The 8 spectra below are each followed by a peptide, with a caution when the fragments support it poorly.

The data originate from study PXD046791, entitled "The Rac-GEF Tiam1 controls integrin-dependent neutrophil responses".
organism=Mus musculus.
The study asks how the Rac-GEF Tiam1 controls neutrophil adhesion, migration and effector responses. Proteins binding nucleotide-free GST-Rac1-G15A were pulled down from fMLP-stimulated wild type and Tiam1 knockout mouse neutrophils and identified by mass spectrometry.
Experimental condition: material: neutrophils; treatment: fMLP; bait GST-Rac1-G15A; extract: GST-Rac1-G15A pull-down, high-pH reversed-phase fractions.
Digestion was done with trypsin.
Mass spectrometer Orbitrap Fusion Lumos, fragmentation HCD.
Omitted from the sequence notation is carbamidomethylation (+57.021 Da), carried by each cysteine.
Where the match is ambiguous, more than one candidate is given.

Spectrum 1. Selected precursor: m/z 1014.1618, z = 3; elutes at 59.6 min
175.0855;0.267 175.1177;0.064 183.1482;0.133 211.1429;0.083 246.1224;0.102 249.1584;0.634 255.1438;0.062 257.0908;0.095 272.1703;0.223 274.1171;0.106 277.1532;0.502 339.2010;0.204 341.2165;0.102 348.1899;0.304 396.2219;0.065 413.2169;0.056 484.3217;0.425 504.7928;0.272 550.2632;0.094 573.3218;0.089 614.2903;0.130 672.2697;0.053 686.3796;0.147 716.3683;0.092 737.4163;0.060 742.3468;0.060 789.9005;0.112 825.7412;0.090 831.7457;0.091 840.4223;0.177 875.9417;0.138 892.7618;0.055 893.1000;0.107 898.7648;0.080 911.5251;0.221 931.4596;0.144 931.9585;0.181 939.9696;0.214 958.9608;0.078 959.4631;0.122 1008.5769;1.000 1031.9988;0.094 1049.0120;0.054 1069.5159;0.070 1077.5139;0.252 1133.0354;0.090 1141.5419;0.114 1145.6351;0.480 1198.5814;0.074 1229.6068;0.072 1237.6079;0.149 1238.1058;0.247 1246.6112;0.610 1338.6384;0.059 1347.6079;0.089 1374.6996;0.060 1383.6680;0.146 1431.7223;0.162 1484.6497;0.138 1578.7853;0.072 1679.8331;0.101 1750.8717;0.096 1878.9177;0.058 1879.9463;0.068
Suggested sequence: unidentified

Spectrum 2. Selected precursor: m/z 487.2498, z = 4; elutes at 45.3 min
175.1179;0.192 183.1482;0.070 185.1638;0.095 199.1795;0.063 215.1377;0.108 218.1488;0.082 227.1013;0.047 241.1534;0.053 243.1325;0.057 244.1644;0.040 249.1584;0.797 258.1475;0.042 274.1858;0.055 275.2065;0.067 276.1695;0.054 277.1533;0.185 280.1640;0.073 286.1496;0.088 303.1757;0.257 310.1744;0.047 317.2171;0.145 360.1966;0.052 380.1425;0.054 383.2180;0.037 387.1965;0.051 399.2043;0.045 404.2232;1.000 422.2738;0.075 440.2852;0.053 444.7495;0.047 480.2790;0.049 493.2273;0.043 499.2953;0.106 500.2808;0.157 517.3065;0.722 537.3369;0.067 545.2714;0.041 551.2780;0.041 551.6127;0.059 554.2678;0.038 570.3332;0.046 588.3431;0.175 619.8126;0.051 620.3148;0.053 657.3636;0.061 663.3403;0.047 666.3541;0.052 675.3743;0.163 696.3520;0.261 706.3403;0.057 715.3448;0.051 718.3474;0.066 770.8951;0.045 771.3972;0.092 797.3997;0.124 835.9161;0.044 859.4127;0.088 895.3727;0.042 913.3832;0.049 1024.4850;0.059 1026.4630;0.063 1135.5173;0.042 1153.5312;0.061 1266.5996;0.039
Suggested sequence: no peptide assigned

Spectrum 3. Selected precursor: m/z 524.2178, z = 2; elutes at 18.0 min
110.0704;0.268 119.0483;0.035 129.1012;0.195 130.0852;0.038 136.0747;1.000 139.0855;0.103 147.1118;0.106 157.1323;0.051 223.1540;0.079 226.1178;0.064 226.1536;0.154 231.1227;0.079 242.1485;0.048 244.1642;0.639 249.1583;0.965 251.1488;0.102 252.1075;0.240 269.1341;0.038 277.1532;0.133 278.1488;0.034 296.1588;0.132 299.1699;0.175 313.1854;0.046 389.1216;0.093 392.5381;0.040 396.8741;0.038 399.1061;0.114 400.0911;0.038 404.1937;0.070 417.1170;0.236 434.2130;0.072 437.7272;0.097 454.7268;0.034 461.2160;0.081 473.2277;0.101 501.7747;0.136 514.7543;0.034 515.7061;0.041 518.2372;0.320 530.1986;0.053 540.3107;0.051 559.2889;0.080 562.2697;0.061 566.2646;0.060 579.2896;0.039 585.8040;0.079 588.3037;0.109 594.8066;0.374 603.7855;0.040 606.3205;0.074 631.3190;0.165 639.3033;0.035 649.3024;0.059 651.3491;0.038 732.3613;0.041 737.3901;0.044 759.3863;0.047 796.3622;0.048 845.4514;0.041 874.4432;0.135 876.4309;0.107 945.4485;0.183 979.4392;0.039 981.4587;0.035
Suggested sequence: no peptide assigned

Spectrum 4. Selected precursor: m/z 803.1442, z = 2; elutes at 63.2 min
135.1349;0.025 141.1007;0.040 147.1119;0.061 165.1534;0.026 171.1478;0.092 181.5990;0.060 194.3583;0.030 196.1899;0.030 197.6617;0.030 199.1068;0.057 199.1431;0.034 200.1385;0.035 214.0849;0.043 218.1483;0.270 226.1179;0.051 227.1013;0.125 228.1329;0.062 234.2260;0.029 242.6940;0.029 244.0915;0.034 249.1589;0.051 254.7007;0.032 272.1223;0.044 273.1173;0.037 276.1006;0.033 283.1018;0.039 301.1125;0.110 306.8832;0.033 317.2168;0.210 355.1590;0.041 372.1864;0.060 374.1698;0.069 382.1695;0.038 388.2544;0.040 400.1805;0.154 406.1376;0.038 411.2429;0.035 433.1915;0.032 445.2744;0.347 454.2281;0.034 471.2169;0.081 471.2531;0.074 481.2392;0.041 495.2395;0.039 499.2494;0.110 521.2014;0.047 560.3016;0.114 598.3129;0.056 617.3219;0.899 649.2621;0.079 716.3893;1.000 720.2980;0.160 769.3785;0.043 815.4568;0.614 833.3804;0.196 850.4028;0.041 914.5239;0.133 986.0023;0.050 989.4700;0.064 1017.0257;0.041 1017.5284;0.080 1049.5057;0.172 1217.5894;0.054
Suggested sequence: unknown

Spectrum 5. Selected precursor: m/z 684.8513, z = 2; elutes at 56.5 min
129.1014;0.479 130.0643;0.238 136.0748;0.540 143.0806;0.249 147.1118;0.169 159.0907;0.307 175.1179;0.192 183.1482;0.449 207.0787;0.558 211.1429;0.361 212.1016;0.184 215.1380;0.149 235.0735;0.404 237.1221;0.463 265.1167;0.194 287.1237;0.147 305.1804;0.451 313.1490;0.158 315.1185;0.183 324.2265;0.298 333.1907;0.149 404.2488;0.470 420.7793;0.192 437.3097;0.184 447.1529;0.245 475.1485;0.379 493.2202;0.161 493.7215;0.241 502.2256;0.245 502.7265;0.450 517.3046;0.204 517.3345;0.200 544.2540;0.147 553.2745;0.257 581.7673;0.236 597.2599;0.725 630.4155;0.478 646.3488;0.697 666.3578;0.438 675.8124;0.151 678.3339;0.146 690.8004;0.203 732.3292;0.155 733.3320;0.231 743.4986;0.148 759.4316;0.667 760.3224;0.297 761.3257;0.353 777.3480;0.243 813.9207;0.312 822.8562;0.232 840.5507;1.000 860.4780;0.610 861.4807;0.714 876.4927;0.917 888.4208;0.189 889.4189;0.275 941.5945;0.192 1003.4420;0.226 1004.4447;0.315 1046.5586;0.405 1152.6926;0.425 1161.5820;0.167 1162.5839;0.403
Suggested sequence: unidentified

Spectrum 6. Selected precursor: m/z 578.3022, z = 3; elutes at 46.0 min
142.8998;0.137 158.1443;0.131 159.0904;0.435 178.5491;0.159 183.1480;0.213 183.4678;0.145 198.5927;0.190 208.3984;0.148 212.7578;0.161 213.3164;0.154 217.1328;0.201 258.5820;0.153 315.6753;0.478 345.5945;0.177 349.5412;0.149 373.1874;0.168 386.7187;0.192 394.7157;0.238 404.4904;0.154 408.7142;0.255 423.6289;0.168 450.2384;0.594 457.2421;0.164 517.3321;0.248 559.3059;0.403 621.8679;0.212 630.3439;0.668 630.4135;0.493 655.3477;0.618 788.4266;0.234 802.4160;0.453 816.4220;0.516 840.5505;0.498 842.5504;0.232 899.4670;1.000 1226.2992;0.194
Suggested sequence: not identified

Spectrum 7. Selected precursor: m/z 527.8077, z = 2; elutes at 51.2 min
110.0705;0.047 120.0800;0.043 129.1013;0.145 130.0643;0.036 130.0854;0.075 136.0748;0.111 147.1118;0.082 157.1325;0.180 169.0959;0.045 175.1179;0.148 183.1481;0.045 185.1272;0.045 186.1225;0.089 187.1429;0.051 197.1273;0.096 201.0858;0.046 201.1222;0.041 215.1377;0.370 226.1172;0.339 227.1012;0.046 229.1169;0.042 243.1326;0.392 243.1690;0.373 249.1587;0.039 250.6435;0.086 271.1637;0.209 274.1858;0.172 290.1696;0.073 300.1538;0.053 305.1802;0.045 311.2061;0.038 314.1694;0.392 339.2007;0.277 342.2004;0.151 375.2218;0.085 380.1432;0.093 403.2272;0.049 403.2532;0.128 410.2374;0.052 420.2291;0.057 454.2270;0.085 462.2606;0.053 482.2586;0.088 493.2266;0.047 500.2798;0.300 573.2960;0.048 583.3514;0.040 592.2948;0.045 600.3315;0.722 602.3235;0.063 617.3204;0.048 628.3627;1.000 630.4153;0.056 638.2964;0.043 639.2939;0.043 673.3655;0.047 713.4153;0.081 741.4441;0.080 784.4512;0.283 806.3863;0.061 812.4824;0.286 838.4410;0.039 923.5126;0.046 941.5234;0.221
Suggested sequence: not identified

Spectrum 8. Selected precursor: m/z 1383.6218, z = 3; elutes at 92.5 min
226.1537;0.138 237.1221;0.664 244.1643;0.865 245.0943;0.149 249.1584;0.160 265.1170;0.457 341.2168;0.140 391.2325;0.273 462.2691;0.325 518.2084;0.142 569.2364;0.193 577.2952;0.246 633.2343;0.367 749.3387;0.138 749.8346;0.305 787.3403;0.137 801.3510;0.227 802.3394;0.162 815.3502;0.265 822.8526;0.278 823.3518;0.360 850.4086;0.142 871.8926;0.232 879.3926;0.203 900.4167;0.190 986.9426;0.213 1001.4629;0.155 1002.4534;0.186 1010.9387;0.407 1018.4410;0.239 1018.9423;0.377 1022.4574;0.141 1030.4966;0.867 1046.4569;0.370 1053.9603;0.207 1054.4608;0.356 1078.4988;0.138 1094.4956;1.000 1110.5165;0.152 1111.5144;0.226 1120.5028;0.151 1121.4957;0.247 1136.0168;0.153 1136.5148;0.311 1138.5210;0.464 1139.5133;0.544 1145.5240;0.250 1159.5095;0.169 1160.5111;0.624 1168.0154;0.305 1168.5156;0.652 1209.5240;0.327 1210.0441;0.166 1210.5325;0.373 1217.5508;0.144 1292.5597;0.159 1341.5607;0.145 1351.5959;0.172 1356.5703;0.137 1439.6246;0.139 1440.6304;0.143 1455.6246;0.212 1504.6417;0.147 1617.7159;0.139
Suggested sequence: TYLNGDHVTHPDFM[Oxidation]LYDALDVVLYMDPM[Oxidation]CLDAFPK - 95%
Explained peaks:
226.1537;0.138[y2-18] 237.1221;0.664[a2] 244.1643;0.865[y2] 245.0943;0.149[int. PM[Oxidation]] 249.1584;0.160[n/a] 265.1170;0.457[b2] 341.2168;0.140[n/a] 391.2325;0.273[y3] 462.2691;0.325[y4] 518.2084;0.142[int. PM[Oxidation]CL] 569.2364;0.193[n/a] 577.2952;0.246[y5] 633.2343;0.367[int. PM[Oxidation]CLD] 749.3387;0.138[b13^2] 749.8346;0.305[n/a] 787.3403;0.137[n/a] 801.3510;0.227[b7] 802.3394;0.162[n/a] 815.3502;0.265[n/a] 822.8526;0.278[b14^2] 823.3518;0.360[b14^2 isotope] 850.4086;0.142[y7] 871.8926;0.232[n/a] 879.3926;0.203[b15^2] 900.4167;0.190[b8] 986.9426;0.213[n/a] 1001.4629;0.155[b9] 1002.4534;0.186[n/a] 1010.9387;0.407[n/a] 1018.4410;0.239[b17^2] 1018.9423;0.377[b17^2 isotope] 1022.4574;0.141[n/a] 1030.4966;0.867[y9-64] 1046.4569;0.370[n/a] 1053.9603;0.207[b18^2] 1054.4608;0.356[b18^2 isotope] 1078.4988;0.138[n/a] 1094.4956;1.000[y9] 1110.5165;0.152[n/a] 1111.5144;0.226[n/a] 1120.5028;0.151[b10-18] 1121.4957;0.247[b10-17] 1136.0168;0.153[n/a] 1136.5148;0.311[n/a] 1138.5210;0.464[b10] 1139.5133;0.544[n/a] 1145.5240;0.250[y10-64] 1159.5095;0.169[b20-17^2] 1160.5111;0.624[n/a] 1168.0154;0.305[b20^2] 1168.5156;0.652[b20^2 isotope] 1209.5240;0.327[y10] 1210.0441;0.166[n/a] 1210.5325;0.373[y10 isotope] 1217.5508;0.144[b21^2] 1292.5597;0.159[n/a] 1341.5607;0.145[n/a] 1351.5959;0.172[n/a] 1356.5703;0.137[n/a] 1439.6246;0.139[y12-64] 1440.6304;0.143[y12-64 isotope] 1455.6246;0.212[n/a] 1504.6417;0.147[n/a] 1617.7159;0.139[n/a]